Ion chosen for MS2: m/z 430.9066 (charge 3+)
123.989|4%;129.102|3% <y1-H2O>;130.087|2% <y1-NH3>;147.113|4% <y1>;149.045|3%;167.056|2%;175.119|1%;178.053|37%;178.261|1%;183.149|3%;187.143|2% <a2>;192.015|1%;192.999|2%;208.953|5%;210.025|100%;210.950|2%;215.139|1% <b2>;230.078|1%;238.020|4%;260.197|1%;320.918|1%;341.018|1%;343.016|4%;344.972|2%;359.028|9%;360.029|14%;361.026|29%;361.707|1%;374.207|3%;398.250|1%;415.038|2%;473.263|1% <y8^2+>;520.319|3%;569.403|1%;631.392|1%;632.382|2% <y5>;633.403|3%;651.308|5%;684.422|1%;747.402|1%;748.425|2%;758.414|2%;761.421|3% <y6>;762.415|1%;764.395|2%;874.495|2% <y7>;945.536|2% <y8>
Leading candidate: ITMAIETVREK 0.90
Mods: none | Bonds covered: 6 of 10 | Source protein: Transcobalamin-2 (Tcn2, O88968) | Species: Mus musculus | Neutral mass: 1289.698 Da | Residues the ladder does not order: I1-T2, T7-E10

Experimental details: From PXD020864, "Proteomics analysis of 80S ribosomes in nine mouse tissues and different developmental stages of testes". The sample derives from Mus musculus. Experimental condition: material: kidney; time: adult; extract: 80S ribosome (monosome) proteins. Protease for the digest: trypsin. MS/MS on Orbitrap Fusion Lumos, fragmentation by HCD.